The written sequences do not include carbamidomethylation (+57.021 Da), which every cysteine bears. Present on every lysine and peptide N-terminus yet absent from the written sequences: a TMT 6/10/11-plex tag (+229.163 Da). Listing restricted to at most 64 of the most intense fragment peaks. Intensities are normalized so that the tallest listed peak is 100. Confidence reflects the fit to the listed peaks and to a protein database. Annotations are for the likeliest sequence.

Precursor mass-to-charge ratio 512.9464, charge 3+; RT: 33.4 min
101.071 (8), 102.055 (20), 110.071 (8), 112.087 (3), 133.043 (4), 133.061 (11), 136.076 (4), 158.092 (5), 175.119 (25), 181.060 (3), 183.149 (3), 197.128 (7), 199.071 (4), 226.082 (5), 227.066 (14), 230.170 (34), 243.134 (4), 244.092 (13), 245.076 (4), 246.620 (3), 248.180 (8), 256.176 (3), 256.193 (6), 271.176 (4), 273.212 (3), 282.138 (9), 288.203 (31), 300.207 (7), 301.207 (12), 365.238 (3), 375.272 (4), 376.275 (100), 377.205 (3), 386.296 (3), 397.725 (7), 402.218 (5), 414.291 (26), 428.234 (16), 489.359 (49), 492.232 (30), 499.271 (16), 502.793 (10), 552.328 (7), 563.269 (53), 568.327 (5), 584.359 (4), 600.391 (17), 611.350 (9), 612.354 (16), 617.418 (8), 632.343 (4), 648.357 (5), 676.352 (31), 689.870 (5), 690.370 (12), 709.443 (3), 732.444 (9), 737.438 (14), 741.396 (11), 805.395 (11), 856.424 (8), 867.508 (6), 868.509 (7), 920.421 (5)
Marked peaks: 101.071 [immonium Q] | 102.055 [immonium E] | 227.066 [int. EN[Deamidated]-18] | 230.170 [whole tag] | 243.134 [int. LE] | 244.092 [int. N[Deamidated]Q] | 245.076 [int. EN[Deamidated]] | 376.275 [y1] | 377.205 [b1] | 428.234 [b2-64] | 489.359 [y2] | 492.232 [b2] | 499.271 [b3-64] | 563.269 [b3] | 600.391 [y3-17] | 612.354 [b4-64] | 617.418 [y3] | 648.357 [a4] | 676.352 [b4] | 732.444 [y4] | 741.396 [b5-64] | 805.395 [b5] | 856.424 [b6-64] | 920.421 [b6]
First choice: M[Oxidation]DALEN[Deamidated]QLK
Match confidence: 99%
Monoisotopic mass: 1535.8271 Da | Error: -6.3 ppm | Backbone bonds with an ion: 8 of 8 | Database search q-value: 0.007 | Protein match: Tropomyosin (A4URH3) | Neutral mass: 1535.817 Da | Stretches of unproven order: none

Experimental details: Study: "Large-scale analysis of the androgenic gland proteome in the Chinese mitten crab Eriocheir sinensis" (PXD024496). Taxon: Eriocheir sinensis. Androgenic glands ground in liquid nitrogen, sonicated in lysis buffer, proteins digested; peptides likely fractionated and analysed by LC-MS/MS on a Q Exactive HF. Conditions of this sample: material: androgenic gland. The proteins had been digested by trypsin. The fragmentation method was HCD, and the measurements were made on Q Exactive HF.